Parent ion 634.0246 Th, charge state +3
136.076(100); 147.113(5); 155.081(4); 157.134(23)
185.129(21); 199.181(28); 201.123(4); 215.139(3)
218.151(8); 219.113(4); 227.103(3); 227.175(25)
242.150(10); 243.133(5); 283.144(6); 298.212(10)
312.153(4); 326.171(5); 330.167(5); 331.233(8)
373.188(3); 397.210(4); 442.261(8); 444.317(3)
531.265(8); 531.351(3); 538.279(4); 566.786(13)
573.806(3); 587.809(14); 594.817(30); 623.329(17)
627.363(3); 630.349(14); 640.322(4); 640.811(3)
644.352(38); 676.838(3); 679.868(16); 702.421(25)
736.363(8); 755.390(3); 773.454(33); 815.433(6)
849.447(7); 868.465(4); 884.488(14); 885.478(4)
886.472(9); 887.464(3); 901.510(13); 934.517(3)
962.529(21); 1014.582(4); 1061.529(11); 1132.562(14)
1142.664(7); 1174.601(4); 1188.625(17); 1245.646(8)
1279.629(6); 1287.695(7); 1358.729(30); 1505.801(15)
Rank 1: ALLESLMGALQAGNSLLAK
Posterior probability: 99%
Close rivals: none close
Modifications: none | Molecular formula: C83H146N22O26S | Precursor mass error: +1.1 ppm | Cleavages seen: 14 of 18 | Protein: Ig-like domain-containing protein (PSYICH_LOCUS13317, A0A9P0D3B4) | Protein positions: 317-335 | Order not shown by the fragments: A1-L2, E4-L6, G13-N14
Peak identities: y1 (147.113), a2 (157.134), b2 (185.129), y2-NH3 (201.123), y2 (218.151), int. GAL (242.150), b3 (298.212), int. LES-H2O (312.153), int. LES (330.167), y3 (331.233), int. LMGA (373.188), y4 (444.317), y5 (531.351), b6 (627.363), y7 (702.421), y8 (773.454), b8 (815.433), b9-H2O (868.465), y9-NH3 (884.488), b9 (886.472), y9 (901.510), y10 (1014.582), y12 (1142.664)

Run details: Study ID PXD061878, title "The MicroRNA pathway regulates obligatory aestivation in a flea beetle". In terms of species, the sample is from Psylliodes chrysocephalus. Conditions of this sample: material: whole body, adult females (pool of 4). Digested with trypsin. Spectra were acquired by HCD fragmentation; the instrument was Q Exactive.